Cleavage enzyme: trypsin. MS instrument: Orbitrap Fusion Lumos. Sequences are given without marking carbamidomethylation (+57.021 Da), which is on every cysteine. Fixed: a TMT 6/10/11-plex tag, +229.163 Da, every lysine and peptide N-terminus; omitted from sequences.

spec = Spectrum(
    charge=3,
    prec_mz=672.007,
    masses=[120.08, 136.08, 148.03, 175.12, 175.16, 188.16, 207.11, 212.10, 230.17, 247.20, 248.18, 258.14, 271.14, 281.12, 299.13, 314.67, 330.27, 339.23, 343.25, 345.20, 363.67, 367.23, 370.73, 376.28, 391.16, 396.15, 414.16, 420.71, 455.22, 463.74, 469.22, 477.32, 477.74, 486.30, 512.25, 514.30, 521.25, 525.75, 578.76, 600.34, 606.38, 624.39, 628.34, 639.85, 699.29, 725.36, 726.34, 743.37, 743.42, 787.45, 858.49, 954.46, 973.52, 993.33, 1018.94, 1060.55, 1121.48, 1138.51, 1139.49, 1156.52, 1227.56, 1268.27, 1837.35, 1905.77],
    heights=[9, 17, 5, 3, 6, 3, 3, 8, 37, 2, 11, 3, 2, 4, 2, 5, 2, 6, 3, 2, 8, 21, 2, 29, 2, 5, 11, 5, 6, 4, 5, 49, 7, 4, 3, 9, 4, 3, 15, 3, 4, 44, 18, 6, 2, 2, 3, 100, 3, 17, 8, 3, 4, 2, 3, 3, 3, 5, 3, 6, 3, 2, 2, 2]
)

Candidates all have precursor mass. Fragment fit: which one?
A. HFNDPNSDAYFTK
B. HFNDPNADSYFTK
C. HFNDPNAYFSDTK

Option A. b and y ions matched in the spectrum: 19 for A, 14 for B and 11 for C.

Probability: 99%
Ion assignments:
120.08	immonium F
136.08	immonium Y
212.10	internal PN
230.17	whole tag
281.12	internal PNS-H2O
299.13	internal PNS
314.67	b3++
339.23	a1+
363.67	b4-NH3++
367.23	b1+
376.28	y1+
414.16	internal DPNS
420.71	b5++
469.22	b6-NH3++
477.32	y2+
477.74	b6++
486.30	a2+
512.25	b7-H2O++
514.30	b2+
521.25	b7++
578.76	b8++
600.34	a3+
606.38	y3-H2O+
624.39	y3+
628.34	b3+
725.36	b4-H2O+
726.34	b4-NH3+
743.37	b4+
787.45	y4+
858.49	y5+
954.46	b6+
973.52	y6+
1060.55	y7+
1138.51	b8-H2O+
1139.49	b8-NH3+
1156.52	b8+
1227.56	b9+